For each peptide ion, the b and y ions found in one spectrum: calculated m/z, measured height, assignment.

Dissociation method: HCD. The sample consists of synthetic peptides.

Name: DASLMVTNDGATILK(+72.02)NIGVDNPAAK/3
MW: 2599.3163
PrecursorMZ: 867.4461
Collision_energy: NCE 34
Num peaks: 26
147.113 9 y1
187.071 13 b2
218.150 9 y2
274.103 26 b3
289.187 3 y3
386.203 1 y8++
386.240 38 y4
387.187 19 b4
500.283 22 y5
518.228 18 b5
615.310 20 y6
617.296 9 b6
714.378 12 y7
718.344 3 b7
771.400 100 y8
884.484 20 y9
947.414 1 b9
998.527 44 y10
1075.472 2 b11
1176.520 2 b12
1198.643 19 y11
1311.727 22 y12
1402.688 3 b14
1424.811 4 y13
1525.858 5 y14
1653.917 1 y16

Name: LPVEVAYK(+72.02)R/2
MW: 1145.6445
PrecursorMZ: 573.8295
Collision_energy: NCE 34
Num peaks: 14
175.119 20 y1
211.144 20 b2
305.171 1 y4++
310.213 4 b3
354.706 1 y5++
375.235 4 y2
439.255 8 b4
517.287 30 y8++
538.298 13 y3
609.336 41 y4
708.404 46 y5
837.446 100 y6
936.515 65 y7
1033.568 23 y8

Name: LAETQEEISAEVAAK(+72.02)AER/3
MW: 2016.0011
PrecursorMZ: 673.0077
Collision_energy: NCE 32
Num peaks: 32
175.119 30 y1
185.128 16 b2
188.103 1 y3++
288.161 4 y4++
304.162 15 y2
314.171 7 b3
323.680 11 y5++
359.198 19 y6++
375.199 29 y3
408.732 5 y7++
415.219 5 b4
508.772 1 y9++
543.277 9 b5
575.315 32 y4
646.352 64 y5
673.352 76 y12++
717.389 100 y6
801.362 19 b7
816.457 38 y7
852.426 1 y15++
914.447 13 b8
945.500 22 y8
952.466 1 y17++
1001.479 3 b9
1016.537 11 y9
1072.516 4 b10
1103.569 15 y10
1201.558 8 b11
1216.653 1 y11
1345.696 1 y12
1371.664 1 b13
1442.701 1 b14

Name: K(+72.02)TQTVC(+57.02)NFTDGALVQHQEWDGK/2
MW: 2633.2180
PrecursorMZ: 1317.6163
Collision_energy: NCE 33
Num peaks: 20
147.113 11 y1
204.134 47 y2
302.171 64 b2
319.161 34 y3
430.230 79 b3
505.241 61 y4
531.277 66 b4
630.346 10 b5
634.283 53 y5
662.796 53 b11++
762.342 43 y6
899.401 100 y7
1027.459 42 y8
1126.528 45 y9
1239.612 50 y10
1310.649 12 y11
1367.670 79 y12
1482.697 22 y13
1583.745 38 y14
1730.813 28 y15

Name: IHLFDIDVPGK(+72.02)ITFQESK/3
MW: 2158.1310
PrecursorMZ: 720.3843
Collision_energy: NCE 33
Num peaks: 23
147.113 19 y1
234.145 25 y2
251.150 52 b2
363.187 12 y3
364.234 47 b3
370.211 2 b6++
491.246 16 y4
511.303 8 b4
526.785 5 y8++
603.822 96 y10++
626.330 36 b5
638.314 34 y5
653.356 2 y11++
739.362 77 y6
739.414 11 b6
852.446 57 y7
854.441 100 b7
953.509 51 b8
1052.562 15 y8
1107.583 3 b10
1109.584 39 y9
1206.636 62 y10
1307.699 4 b11

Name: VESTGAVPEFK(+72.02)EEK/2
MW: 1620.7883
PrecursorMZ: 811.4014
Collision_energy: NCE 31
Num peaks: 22
147.113 6 y1
229.118 66 b2
276.155 4 y2
316.150 14 b3
405.198 5 y3
474.219 1 b5
489.743 5 y7++
539.277 1 y8++
545.257 16 b6
603.306 1 y10++
605.314 7 y4
609.306 3 b11++
752.383 13 y5
881.425 1 y6
978.478 100 y7
1077.546 15 y8
1148.583 5 y9
1205.605 13 y10
1217.605 1 b11
1306.652 1 y11
1346.647 1 b12
1393.685 3 y12

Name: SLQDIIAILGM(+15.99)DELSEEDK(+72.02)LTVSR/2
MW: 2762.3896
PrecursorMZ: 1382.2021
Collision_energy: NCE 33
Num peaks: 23
175.119 36 y1
201.123 31 b2
262.151 40 y2
329.182 49 b3
361.219 19 y3
444.209 100 b4
462.267 41 y4
557.293 51 b5
575.351 16 y5
670.377 22 b6
741.414 52 b7
775.467 66 y6
854.498 13 b8
890.494 15 y7
967.582 6 b9
1019.537 21 y8
1047.517 28 y18++
1235.611 42 y10
1348.695 28 y11
1477.738 27 y12
1592.765 13 y13
1739.800 6 y14
1909.906 18 y16

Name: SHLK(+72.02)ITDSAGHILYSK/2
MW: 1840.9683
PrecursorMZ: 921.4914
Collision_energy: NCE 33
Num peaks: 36
147.113 6 y1
225.098 100 b2
234.145 12 y2
338.182 70 b3
397.208 21 y3
510.292 26 y4
538.298 56 b4
596.304 15 y11++
610.307 47 b11++
623.376 14 y5
651.382 18 b5
652.846 7 y12++
666.849 17 b12++
723.391 15 b13++
752.430 3 b6
752.904 2 y13++
760.435 6 y6
804.923 3 b14++
809.446 4 y14++
817.457 10 y7
848.439 2 b15++
867.457 8 b7
877.975 5 y15++
888.494 4 y8
954.489 2 b8
975.526 18 y9
1025.526 4 b9
1082.548 13 b10
1090.553 11 y10
1191.600 52 y11
1219.607 11 b11
1304.684 36 y12
1332.691 9 b12
1445.775 8 b13
1504.801 31 y13
1617.885 20 y14

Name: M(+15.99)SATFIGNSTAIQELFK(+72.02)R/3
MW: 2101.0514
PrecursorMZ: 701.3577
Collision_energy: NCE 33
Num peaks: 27
175.119 32 y1
235.075 20 b2
261.655 2 y3++
306.112 10 b3
318.197 3 y4++
375.235 23 y2
407.159 7 b4
446.748 2 y6++
503.290 1 y7++
522.303 56 y3
554.228 13 b5
635.388 53 y4
667.312 18 b6
724.333 8 b7
764.430 70 y5
838.376 7 b8
892.489 100 y6
925.408 3 b9
1005.573 53 y7
1026.456 1 b10
1076.610 36 y8
1097.493 5 b11
1177.658 12 y9
1210.577 1 b12
1264.690 5 y10
1378.733 1 y11
1435.754 4 y12